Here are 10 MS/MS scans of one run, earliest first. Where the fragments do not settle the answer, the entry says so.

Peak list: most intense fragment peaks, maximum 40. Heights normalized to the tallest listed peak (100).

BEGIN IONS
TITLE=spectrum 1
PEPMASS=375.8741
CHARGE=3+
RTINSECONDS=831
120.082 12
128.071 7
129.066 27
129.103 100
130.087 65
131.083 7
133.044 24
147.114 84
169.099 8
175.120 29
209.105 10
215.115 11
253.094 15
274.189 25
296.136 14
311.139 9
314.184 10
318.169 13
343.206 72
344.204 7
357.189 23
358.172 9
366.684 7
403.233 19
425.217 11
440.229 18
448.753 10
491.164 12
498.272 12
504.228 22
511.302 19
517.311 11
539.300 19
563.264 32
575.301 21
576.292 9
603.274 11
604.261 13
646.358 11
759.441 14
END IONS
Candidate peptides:
* ASAHLEGGAK(cam)K [likely]
Assignments: 129.10 y1-H2O; 130.09 y1-NH3; 131.08 a2; 147.11 y1; 296.14 int. SAH; 314.18 int. GAK(cam); 448.75 y8²⁺; 517.31 y5; 646.36 y6; 759.44 y7

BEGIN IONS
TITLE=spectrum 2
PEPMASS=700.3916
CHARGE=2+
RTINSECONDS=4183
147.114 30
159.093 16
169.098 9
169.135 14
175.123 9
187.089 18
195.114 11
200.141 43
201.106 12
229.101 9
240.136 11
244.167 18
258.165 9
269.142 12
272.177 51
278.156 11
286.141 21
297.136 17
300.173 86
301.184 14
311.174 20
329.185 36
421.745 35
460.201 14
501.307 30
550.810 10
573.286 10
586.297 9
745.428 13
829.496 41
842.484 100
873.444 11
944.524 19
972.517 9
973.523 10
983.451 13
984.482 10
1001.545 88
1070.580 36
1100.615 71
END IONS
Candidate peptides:
* LWVGN(deam)GQEIVRK [very likely]
Chemical formula: C63H102N18O18
Error: +4.8 ppm
Share of listed intensity explained: 41%
Bond coverage: 5 of 11
Order not shown by the fragments: L1-W2, G6-R11
Assignments: 147.11 y1; 159.09 imm. W; 272.18 a2; 300.17 b2; 550.81 y10²⁺; 829.50 y7; 944.52 y8; 1001.55 y9; 1100.62 y10

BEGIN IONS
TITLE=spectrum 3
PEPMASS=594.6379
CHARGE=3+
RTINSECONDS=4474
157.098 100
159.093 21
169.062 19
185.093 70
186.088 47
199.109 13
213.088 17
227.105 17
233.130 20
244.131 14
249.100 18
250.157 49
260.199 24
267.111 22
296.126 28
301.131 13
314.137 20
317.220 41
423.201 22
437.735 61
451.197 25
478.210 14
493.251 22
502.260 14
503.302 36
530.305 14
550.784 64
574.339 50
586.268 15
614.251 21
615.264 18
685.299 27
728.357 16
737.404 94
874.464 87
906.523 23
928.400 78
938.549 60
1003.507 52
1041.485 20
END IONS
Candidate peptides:
* GQLPDYN(deam)SPVVLHADR [long shot]
* GQLPDYNSPVVLHADR picked at isotope +1 [long shot]
Assignments (best match): 169.06 b2-NH3; 186.09 b2; 906.52 y8

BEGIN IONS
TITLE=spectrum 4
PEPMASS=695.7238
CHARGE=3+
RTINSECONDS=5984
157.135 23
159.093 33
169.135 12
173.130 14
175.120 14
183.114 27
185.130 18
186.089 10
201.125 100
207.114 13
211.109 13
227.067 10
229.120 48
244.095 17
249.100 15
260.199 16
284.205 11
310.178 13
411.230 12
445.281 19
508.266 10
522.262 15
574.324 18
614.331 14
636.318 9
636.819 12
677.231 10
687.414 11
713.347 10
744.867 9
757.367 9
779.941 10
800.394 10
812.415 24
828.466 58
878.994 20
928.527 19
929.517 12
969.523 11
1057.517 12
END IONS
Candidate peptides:
* EVVTPFGRPSDVLIEGQIK picked at isotope +1 [near certain]
Chemical formula: C94H154N24O29
Share of listed intensity explained: 51%
Bond coverage: 9 of 18
Species: Bombyx mori
Order not shown by the fragments: E1-V2, F6-L13, G16-Q17
Assignments: 186.09 int. GQ; 201.13 a2; 211.11 b2-H2O; 229.12 b2; 260.20 y2; 310.18 b3-H2O; 411.23 b4-H2O; 445.28 y4; 574.32 y5; 687.41 y6; 779.94 y14²⁺; 828.47 y15²⁺; 878.99 y16²⁺; 928.53 y17²⁺; 969.52 b18²⁺

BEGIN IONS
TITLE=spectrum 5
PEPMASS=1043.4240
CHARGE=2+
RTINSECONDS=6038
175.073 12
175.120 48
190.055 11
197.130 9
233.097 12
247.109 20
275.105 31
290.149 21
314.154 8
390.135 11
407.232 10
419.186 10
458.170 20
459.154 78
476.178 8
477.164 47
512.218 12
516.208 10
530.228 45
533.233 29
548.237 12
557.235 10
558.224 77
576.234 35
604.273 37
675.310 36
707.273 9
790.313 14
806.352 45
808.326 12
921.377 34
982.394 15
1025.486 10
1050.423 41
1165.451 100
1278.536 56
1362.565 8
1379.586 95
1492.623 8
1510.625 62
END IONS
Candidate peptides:
* EYN(-nh3)SVMTLDEDMAANEDR [likely]
Assignments: 175.12 y1; 233.10 int. MT; 275.11 b2-H2O; 290.15 y2; 390.14 b3; 459.15 b4-H2O; 477.16 b4; 516.21 y4-NH3; 533.23 y4; 548.24 a5; 558.22 b5-H2O; 576.23 b5; 604.27 y5; 675.31 y6; 707.27 b6; 790.31 b7-H2O; 806.35 y7; 808.33 b7; 921.38 y8; 1050.42 y9; 1165.45 y10; 1278.54 y11; 1362.57 y12-NH3; 1379.59 y12; 1492.62 y13-H2O; 1510.63 y13

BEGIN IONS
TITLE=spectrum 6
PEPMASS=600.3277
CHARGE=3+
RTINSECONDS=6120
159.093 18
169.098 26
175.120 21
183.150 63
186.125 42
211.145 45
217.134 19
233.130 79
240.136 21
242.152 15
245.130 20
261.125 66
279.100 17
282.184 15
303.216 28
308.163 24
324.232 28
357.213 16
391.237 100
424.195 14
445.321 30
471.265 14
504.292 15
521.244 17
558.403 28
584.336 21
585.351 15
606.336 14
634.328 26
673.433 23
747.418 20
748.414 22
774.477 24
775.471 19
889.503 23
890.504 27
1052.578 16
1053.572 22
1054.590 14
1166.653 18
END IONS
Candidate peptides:
* YPYPILYDTDLK(cam)LK [toss-up]
* YPYPILYDTDLKLK(cam) [long shot]
Assignments (best match): 233.13 a2; 261.13 b2; 324.23 int. PIL; 424.20 b3; 445.32 y3; 471.27 int. PYPI; 521.24 b4; 558.40 y4; 606.34 a5; 634.33 b5; 673.43 y5; 747.42 b6; 774.48 y6; 889.50 y7; 1052.58 y8

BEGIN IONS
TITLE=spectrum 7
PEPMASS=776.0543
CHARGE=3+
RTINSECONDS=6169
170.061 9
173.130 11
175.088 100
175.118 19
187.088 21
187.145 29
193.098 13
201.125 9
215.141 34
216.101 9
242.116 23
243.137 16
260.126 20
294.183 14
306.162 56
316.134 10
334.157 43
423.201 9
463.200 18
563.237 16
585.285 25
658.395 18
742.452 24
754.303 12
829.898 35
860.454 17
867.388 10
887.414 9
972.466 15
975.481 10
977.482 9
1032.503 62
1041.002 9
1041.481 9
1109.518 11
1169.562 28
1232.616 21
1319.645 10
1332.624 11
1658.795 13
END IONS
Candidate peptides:
* SATISLDTAFSPH(cam)ENYLQFK [long shot]
Assignments: 242.12 b3-H2O; 260.13 b3; 294.18 y2; 887.41 b16-H2O²⁺; 977.48 y16²⁺; 1232.62 y9; 1319.65 y10

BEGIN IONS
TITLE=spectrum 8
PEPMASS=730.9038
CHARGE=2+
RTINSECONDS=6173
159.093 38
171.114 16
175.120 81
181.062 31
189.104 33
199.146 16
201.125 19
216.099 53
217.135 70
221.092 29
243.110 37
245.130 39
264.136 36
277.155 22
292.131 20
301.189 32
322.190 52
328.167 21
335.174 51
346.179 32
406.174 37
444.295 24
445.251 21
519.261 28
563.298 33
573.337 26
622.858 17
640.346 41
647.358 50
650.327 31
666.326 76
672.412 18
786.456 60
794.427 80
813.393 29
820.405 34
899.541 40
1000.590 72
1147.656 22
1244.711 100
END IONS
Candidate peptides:
* SQPFTINVEGVIR picked at isotope +1 [near certain]
Chemical formula: C65H106N18O20
Share of listed intensity explained: 36%
Bond coverage: 9 of 12
Order not shown by the fragments: S1-Q2, G10-I12
Assignments: 175.12 y1; 216.10 b2; 328.17 int. PFT-H2O; 346.18 int. PFT; 444.30 y4; 573.34 y5; 622.86 y11²⁺; 672.41 y6; 786.46 y7; 899.54 y8; 1000.59 y9; 1147.66 y10; 1244.71 y11

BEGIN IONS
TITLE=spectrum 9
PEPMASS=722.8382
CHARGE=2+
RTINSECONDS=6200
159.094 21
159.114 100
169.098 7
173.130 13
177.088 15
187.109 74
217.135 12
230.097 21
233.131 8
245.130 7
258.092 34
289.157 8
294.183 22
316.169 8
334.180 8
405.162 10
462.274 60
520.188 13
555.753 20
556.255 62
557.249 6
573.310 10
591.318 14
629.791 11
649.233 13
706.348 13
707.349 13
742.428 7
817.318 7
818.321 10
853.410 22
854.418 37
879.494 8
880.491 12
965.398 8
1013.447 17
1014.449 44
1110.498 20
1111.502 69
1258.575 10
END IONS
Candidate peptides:
* SVFPC(cam)FDEPAFK picked at isotope +1 [near certain]
Chemical formula: C68H94N14O19S
Share of listed intensity explained: 84%
Bond coverage: 8 of 11
Order not shown by the fragments: S1-V2, P9-A10, F11-K12
Assignments: 159.11 a2; 169.10 b2-H2O; 187.11 b2; 217.14 int. FP-CO; 230.10 int. PC(cam)-CO; 245.13 int. FP; 258.09 int. PC(cam); 294.18 y2; 316.17 b3-H2O; 334.18 b3; 405.16 int. FPC(cam); 462.27 y4; 520.19 int. PC(cam)FD; 555.75 y9²⁺; 556.26 y9²⁺ 13C; 573.31 y5-H2O; 591.32 y5; 649.23 int. PC(cam)FDE; 706.35 y6; 707.35 y6 13C; 853.41 y7; 854.42 y7 13C; 1013.45 y8; 1014.45 y8 13C; 1110.50 y9; 1111.50 y9 13C

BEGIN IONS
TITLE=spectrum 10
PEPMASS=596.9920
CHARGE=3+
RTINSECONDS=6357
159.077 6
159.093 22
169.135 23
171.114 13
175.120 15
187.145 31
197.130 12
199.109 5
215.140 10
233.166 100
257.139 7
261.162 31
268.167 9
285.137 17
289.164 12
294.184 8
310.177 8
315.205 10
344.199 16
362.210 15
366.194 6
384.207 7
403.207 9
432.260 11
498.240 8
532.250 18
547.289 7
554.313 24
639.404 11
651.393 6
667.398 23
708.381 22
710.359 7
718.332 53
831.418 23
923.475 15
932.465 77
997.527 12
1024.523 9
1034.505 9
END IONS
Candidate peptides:
* HFVLGLPTGGTPLGMYK picked at isotope +1 [near certain]
Chemical formula: C84H130N20O21S
Share of listed intensity explained: 23%
Bond coverage: 9 of 16
Species: Bombyx mori
Order not shown by the fragments: H1-F2, L4-G5, G9-T11, P12-L13, G14-M15, Y16-K17
Assignments: 257.14 a2; 268.17 int. GLP; 285.14 b2; 310.18 y2; 366.19 b3-H2O; 384.21 b3; 498.24 y4; 554.31 b5; 639.40 a6; 667.40 b6; 708.38 y6; 923.48 y9; 1024.52 y10

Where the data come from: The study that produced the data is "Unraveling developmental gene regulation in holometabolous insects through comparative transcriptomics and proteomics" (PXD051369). The sample comes from Bombyx mori. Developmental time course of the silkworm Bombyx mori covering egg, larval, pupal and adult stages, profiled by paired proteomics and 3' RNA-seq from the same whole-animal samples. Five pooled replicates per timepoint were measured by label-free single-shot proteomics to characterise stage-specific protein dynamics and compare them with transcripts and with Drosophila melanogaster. Recorded for this sample: material: whole animal; time: egg, freshly laid (white); stage: egg. Peptides were produced with trypsin as the protease. Run on Orbitrap Exploris 480, fragmented with HCD.